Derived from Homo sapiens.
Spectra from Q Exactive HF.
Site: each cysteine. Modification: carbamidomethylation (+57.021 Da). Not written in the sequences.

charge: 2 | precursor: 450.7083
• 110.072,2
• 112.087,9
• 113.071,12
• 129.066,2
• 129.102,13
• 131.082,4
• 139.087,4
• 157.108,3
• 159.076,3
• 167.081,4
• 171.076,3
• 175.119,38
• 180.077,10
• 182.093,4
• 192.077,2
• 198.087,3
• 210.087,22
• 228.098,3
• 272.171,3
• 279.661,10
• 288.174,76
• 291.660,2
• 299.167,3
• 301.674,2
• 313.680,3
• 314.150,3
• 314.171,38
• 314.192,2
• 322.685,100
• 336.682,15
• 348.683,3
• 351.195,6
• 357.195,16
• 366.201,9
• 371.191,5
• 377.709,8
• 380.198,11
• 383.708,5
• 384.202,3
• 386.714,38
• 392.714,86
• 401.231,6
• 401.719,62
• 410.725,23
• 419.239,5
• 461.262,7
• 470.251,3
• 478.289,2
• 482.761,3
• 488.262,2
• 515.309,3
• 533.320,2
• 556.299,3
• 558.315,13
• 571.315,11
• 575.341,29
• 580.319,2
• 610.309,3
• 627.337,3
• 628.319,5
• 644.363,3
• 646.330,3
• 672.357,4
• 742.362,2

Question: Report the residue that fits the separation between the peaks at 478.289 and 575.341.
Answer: Difference 97.052, in line with proline (P) (residue mass 97.053).

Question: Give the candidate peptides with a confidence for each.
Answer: ASS[+79.9663]PFRR [probable, 90%]

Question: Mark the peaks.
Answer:
175.119,y1
478.289,y3
575.341,y4
288.174,y4(2+)
159.076,b2
157.108,y1-H2O
314.192,y2-NH3
461.262,y3-NH3
558.315,y4-NH3
279.661,y4-NH3(2+)
644.363,y5-H3PO4
322.685,y5-H3PO4(2+)
366.201,y6-H3PO4(2+)
228.098,b3-H3PO4
628.319,b6-H3PO4
131.082,a2
401.719,precursor-H3PO4(2+)
401.231,int(PFR)
112.087,Imm-R-NH3

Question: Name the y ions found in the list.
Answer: y1, y3 and y4.